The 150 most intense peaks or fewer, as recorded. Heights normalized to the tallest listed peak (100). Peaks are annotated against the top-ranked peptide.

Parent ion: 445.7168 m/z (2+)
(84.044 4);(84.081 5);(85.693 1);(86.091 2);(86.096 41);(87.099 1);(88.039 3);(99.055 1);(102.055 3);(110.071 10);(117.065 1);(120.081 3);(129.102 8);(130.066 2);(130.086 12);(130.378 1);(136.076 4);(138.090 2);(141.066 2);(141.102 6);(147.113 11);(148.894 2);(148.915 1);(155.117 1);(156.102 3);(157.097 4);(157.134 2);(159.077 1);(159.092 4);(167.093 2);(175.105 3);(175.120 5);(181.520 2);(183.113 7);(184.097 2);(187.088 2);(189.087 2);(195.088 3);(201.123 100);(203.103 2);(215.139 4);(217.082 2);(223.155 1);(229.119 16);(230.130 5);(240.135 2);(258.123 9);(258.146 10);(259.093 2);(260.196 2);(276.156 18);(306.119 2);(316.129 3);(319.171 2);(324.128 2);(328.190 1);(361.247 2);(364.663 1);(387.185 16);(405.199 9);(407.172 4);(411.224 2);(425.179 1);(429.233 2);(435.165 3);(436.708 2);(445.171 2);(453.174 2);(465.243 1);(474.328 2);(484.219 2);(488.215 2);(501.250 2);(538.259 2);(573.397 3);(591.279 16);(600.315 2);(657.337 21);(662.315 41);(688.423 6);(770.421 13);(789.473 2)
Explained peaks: 201.123: a2, 86.096: imm. L/I, 662.315: y5, 276.156: y2, 229.119: b2, 387.185: y3-H2O, 591.279: y4, 130.086: y1-NH3, 147.113: y1, 258.146: y2-H2O, 258.123: AW internal, 405.199: y3, 129.102: y1-H2O, 84.081: imm. K-NH3, 230.130: AW-CO internal, 84.044: imm. E-H2O, 159.092: imm. W, 88.039: a1, 316.129: WE internal, 102.055: imm. E, 436.708: precursor-H2O^2, 445.171: WEE internal, 259.093: EE internal, 87.099: imm. L/I iso1
Leading candidate: DLAWEEK (near certain)
PTMs: none
Share of listed intensity explained: 66%
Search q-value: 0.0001
From protein: Fumarate hydratase (TGME49_267330, S8EVV6)
Species: Toxoplasma gondii
Neutral mass: 889.419 Da
Order taken from the database: D1-L2

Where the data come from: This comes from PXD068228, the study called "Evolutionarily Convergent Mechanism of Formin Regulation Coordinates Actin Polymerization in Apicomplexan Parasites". The analysed material came from Toxoplasma gondii ME49. Proteins were subjected to digestion with trypsin. The measurements were made on Orbitrap Eclipse.